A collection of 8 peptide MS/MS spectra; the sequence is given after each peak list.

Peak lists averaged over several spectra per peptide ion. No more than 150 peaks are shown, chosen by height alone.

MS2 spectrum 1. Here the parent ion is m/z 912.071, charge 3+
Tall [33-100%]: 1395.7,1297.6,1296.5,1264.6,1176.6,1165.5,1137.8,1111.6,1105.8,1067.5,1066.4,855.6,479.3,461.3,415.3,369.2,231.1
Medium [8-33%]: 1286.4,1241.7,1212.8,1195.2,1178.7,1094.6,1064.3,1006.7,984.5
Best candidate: VMDDFDTSRNDVVEQEEFVQGM[+15.9949]K [90%]
Chemical formula: C114H176N30O44S2 | Order not shown by the fragments: V1-M2, T7-D11, V13-E14, Q15-V19, Q20-K23
What each peak is: 479.3 y4 | 1111.6 y9 | 1006.7 y17++ | 1064.3 y18++ | 1137.8 y19++ | 1195.2 y20++ | 231.1 b2 | 1296.5 b11 | 1395.7 b12 | 1094.6 y9-NH3 | 461.3 b4 or y4-H2O | 1297.6 b11 iso1

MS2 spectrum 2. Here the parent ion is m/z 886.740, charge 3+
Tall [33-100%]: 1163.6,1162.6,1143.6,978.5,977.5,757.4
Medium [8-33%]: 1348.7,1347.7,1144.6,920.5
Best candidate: SQTQYQGHVNPAGQGQGYNNPQER [90%]
Chemical formula: C110H164N38O40 | Order not shown by the fragments: S1-N10, P11-A12, G13-Q14, G15-Q16, N19-R24
What each peak is: 757.4 y6 | 920.5 y7 | 977.5 y8 | 1162.6 y10 | 1347.7 y12 | 1143.6 b10 | 978.5 y8 iso1 | 1163.6 y10 iso1 | 1348.7 y12 iso1

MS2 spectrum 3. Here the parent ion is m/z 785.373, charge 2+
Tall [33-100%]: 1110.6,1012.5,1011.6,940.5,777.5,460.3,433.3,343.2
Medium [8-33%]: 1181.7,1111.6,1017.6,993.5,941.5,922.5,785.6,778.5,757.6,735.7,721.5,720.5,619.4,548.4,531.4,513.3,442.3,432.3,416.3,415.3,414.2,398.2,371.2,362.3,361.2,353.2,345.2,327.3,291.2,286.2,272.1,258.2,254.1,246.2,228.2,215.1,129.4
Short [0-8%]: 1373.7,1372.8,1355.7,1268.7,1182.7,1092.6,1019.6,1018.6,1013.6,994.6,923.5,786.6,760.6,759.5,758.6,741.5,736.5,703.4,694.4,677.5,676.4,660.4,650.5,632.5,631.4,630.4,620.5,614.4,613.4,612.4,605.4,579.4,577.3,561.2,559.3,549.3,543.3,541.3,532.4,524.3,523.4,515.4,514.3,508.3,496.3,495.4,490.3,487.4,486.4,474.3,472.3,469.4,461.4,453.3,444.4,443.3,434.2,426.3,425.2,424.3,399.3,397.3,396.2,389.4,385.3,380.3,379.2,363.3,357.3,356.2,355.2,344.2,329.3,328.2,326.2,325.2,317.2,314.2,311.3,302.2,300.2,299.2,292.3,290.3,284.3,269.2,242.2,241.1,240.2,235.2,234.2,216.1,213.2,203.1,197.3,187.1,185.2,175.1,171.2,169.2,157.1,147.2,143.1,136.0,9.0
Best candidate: VDSSAVAYGTADAAGSK [99%]
Chemical formula: C65H104N18O27 | Order not shown by the fragments: V1-D2
What each peak is: 147.2 y1 | 234.2 y2 | 291.2 y3 | 362.3 y4 | 433.3 y5 | 548.4 y6 | 619.4 y7 | 720.5 y8 | 777.5 y9 | 940.5 y10 | 1011.6 y11 | 1110.6 y12 | 1181.7 y13 | 1268.7 y14 | 1355.7 y15 | 215.1 b2 | 302.2 b3 | 460.3 b5 | 559.3 b6 | 630.4 b7 | 345.2 y4-NH3 | 416.3 y5-NH3 | 703.4 y8-NH3 | 759.5 y9-H2O | 922.5 y10-H2O | 993.5 y11-H2O | 1092.6 y12-H2O | 284.3 b3-H2O | 371.2 b4-H2O | 442.3 b5-H2O | 541.3 b6-H2O | 612.4 b7-H2O | 187.1 a2 | 432.3 a5 | 361.2 a4 or y8++ | 531.4 a6 or y6-NH3 | 363.3 y4 iso1 | 434.2 y5 iso1 | 443.3 b5-H2O iso1 | 461.4 b5 iso1 | 549.3 y6 iso1 | 620.5 y7 iso1 | 760.6 y9-H2O iso1 | 778.5 y9 iso1 | 941.5 y10 iso1 | 1012.5 y11 iso1 | 1111.6 y12 iso1 | 1182.7 y13 iso1

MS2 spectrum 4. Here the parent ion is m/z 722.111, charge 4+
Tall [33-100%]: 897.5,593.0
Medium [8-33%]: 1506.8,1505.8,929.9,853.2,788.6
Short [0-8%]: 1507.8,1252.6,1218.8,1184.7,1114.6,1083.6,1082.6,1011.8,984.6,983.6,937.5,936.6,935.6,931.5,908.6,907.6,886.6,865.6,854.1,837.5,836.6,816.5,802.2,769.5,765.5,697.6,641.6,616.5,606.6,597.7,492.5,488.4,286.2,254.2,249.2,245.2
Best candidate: VPPRPPGYAFVEFEDPRDAEEAIAGR [90%]
Chemical formula: C130H193N35O40 | Order not shown by the fragments: P3-R4, P5-A9, F13-D15, P16-D18, A19-R26
What each peak is: 816.5 y8 | 593.0 y11++ | 788.6 y14++ | 853.2 y15++ | 1218.8 y22++ | 897.5 y24+++ | 929.9 y25+++ | 935.6 b9 | 1082.6 b10 | 836.6 a8 | 907.6 a9 | 1083.6 b10 iso1

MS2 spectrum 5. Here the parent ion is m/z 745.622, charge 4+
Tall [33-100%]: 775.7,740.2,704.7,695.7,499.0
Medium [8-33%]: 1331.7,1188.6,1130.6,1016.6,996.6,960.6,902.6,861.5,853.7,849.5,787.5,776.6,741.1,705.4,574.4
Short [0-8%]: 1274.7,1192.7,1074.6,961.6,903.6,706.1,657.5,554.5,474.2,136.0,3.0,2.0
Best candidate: SRPAGHSGVFPVGSAAAVGSGGGGGDGGVQLADK [90%]
Chemical formula: C125H199N41O44 | Order not shown by the fragments: S1-V9, P11-V12, G13-A15, S20-G21, G27-V29, Q30-K34
What each peak is: 574.4 y5 | 787.5 y8 | 902.6 y9 | 1016.6 y11 | 1130.6 y13 | 1274.7 y15 | 1331.7 y16 | 849.5 b9 | 996.6 b10 | 499.0 b10++ | 1192.7 b12 | 704.7 b15++ | 740.2 b16++ | 775.7 b17++ | 853.7 b19++ | 657.5 y16-H2O++ | 695.7 b15-H2O++ | 903.6 y9 iso1

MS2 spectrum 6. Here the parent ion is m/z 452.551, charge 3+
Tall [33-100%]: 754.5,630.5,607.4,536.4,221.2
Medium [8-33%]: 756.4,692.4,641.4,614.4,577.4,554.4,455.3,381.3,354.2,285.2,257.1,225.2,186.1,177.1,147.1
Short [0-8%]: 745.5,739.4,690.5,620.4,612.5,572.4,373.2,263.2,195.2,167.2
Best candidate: TFESHFAAGGFGK [90%]
Chemical formula: C63H86N16O18 | Order not shown by the fragments: T1-F2, E3-H5, A8-G12
What each peak is: 147.1 y1 | 536.4 y6 | 607.4 y7 | 754.5 y8 | 554.4 y11++ | 186.1 y2-H2O | 221.2 a2

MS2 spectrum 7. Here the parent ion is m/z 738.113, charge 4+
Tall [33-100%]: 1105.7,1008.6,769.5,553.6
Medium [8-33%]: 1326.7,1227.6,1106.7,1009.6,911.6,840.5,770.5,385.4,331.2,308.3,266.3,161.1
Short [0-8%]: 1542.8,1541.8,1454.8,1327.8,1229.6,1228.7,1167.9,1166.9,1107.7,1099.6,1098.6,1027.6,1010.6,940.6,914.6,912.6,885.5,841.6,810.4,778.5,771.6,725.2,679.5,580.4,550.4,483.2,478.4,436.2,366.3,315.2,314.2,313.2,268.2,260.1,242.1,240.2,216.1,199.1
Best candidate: STDSGAVC[+57.0215]QFIVHELAEPPAAPGHGVFR [90%]
Chemical formula: C130H197N37O40S | Order not shown by the fragments: S1-V7, C8-E17, P22-G23, G25-R28
What each peak is: 478.4 y4 | 308.3 y5++ | 769.5 y7 | 385.4 y7++ | 840.5 y8 | 911.6 y9 | 1008.6 y10 | 1105.7 y11 | 553.6 y11++ | 1166.9 y21++ | 1227.6 b24-H2O++ | 161.1 a2 | 770.5 y7 iso1 | 841.6 y8 iso1 | 912.6 y9 iso1 | 1009.6 y10 iso1 | 1106.7 y11 iso1

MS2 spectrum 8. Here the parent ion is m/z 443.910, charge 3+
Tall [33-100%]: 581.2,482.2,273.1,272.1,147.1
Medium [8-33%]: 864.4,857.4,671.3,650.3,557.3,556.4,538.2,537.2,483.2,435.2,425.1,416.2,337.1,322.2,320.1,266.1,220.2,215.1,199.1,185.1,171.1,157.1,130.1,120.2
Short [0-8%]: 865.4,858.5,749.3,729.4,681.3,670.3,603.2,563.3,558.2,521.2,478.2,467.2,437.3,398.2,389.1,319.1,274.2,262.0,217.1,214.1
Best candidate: SIQHALVVGDYK [98%]
Chemical formula: C60H96N16O18 | Order not shown by the fragments: S1-H4, D10-Y11
What each peak is: 147.1 y1 | 425.1 y3 | 482.2 y4 | 581.2 y5 | 864.4 y8 | 537.2 b5 | 650.3 b6 | 749.3 b7 | 563.3 y5-H2O | 556.4 y10-H2O++ | 416.2 b8-NH3++ or b8-H2O++ | 483.2 y4 iso1 | 538.2 b5 iso1 | 865.4 y8 iso1

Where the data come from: Sample origin: Zea mays. Which fragmentation method? HCD. Fragment tolerance: 0.5 m/z.